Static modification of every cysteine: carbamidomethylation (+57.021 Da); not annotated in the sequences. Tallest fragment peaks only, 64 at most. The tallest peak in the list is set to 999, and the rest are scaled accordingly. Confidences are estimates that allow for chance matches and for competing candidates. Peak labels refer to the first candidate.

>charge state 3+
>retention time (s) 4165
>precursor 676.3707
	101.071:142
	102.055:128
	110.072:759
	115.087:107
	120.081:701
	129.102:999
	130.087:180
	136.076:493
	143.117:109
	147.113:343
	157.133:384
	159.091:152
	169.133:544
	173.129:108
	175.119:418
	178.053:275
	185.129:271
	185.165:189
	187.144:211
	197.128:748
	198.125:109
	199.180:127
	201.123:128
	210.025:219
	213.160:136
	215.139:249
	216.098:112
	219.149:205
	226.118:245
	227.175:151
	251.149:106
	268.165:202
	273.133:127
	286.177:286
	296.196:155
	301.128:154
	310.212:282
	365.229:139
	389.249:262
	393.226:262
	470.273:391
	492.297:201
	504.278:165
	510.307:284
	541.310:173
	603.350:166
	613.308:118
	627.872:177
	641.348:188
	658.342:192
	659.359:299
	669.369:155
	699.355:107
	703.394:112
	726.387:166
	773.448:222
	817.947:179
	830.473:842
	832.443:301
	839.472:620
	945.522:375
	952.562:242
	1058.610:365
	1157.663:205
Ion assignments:
m/z 110.072: Imm-H
m/z 115.087: a(2)
m/z 136.076: Imm-Y
m/z 175.119: y(1)
m/z 365.229: a(4)
m/z 389.249: y(3)
m/z 393.226: b(4)
m/z 504.278: y(4)
m/z 603.350: y(5)
m/z 613.308: b(6)
m/z 726.387: b(7)
m/z 773.448: y(7)
m/z 817.947: y(15)²⁺
m/z 830.473: y(8)
m/z 839.472: b(8)
Proposed sequence: AAIHYGILDDKGGLVDITR
Chance of being right: 99%
Runners-up: n/a
Elemental formula: C90H147N25O28; Monoisotopic mass: 2026.0847 Da; Error: +2.7 ppm; Share of listed intensity explained: 29%; Organism: Homo sapiens; Residues whose order the peaks leave open: A1-H4, Y5-G6, D9-K11, G13-L14, I17-T18

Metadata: Taxon: Homo sapiens. The sample: material: colon tissue; method: LC-MS/MS, Q Exactive HF. Digestion of the proteins employed trypsin. Fragmented using HCD.